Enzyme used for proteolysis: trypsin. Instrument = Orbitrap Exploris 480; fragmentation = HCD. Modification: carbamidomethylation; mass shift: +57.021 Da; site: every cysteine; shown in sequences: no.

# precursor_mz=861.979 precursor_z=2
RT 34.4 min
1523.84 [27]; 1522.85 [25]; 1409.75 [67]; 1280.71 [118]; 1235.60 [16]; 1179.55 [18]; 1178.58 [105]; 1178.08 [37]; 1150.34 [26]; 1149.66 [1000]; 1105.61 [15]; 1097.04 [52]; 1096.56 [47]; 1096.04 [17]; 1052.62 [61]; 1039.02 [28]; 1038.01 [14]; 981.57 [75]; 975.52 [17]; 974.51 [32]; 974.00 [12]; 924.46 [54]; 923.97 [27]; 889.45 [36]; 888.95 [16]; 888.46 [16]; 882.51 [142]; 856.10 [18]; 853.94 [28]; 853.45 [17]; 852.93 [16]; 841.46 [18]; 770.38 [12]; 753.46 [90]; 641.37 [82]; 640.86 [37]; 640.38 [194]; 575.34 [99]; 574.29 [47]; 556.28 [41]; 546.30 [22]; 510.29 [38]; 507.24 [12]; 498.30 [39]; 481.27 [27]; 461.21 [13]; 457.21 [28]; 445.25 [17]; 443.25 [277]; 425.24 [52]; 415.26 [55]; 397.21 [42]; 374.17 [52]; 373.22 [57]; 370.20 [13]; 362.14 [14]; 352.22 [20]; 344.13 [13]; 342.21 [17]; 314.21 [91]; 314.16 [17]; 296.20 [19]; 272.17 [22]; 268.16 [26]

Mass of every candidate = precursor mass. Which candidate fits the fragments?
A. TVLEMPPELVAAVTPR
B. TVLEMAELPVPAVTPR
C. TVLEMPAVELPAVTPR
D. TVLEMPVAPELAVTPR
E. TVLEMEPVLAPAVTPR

It's C: TVLEMPAVELPAVTPR.

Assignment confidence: 0.99
Fragment assignments:
272.17 → y2
373.22 → y3
640.38 → y6
753.46 → y7
882.51 → y8
981.57 → y9
1052.62 → y10
1149.66 → y11
575.34 → y11^2
1280.71 → y12
640.86 → y12^2
1409.75 → y13
1522.85 → y14
314.21 → b3
443.25 → b4
574.29 → b5
841.46 → b8
296.20 → b3-H2O
425.24 → b4-H2O
556.28 → b5-H2O
415.26 → a4
546.30 → a5
853.45 → prec-NH3^2
268.16 → internal PAV
342.21 → internal VLE
510.29 → internal PAVEL